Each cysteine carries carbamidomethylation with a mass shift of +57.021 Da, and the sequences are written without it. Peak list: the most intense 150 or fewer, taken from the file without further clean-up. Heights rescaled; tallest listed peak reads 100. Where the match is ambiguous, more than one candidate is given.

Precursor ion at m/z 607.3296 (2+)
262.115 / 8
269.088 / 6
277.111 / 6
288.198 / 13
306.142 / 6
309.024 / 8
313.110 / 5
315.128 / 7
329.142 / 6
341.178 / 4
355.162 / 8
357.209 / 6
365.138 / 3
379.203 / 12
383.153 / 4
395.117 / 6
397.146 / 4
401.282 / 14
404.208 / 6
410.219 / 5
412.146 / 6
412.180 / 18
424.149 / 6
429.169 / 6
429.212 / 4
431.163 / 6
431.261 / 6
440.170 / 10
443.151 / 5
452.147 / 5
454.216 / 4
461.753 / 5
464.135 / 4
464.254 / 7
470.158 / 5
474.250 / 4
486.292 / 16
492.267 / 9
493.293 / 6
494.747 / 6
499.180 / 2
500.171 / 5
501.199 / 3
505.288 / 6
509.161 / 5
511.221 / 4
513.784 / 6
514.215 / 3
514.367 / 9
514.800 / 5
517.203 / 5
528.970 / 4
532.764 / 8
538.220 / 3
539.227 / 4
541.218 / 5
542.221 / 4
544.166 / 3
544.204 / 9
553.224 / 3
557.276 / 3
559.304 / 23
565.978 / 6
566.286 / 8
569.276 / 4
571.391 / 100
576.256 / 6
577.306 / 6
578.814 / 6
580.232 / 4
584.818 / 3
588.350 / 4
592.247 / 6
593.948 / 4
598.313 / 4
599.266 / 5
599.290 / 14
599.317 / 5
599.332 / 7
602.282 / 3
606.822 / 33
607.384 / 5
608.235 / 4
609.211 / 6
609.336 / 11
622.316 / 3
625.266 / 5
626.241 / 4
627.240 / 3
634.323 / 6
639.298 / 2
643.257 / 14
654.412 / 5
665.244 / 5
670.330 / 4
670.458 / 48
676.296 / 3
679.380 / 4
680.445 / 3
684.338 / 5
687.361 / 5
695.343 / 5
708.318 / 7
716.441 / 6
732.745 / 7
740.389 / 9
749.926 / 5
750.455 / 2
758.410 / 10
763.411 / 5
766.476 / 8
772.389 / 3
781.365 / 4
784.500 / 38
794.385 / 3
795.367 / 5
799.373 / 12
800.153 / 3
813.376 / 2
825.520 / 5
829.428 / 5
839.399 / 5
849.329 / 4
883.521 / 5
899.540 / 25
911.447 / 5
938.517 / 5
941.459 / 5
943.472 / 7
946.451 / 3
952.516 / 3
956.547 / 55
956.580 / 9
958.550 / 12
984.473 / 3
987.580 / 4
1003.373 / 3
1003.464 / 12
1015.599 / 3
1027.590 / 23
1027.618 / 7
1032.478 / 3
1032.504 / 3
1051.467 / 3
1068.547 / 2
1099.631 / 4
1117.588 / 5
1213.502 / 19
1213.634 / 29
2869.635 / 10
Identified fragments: y2 +LR (288.198), y3 +L (401.282), y4 +L (514.367), y5 +G (571.391), y6 +V (670.458), y7 +N (784.500), y8 +D (899.540), y9 +G (956.547), y10 +A (1027.590), y11 2+ +E (578.814), b4 (315.128), b6 +DN (544.204), b7 +V (643.257), b9 +GL (813.376), y10-H2O 2+ (505.288), b5-H2O (412.146), b7-H2O (625.266), b7-NH3 (626.241), b9-H2O (795.367), p-H2O 2+ (598.313), DNV internal (329.142), b7-NH3 isotope (627.240)
Call: GEAGDNVGLLLR (99%)
PTMs: none | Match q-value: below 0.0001 | Organism: Flavobacterium johnsoniae

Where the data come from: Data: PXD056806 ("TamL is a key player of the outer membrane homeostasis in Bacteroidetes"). The sample was obtained from Flavobacterium johnsoniae. Experimental condition: medium: CYE medium. Proteins were digested with trypsin. Tandem mass spectra were obtained on timsTOF Pro.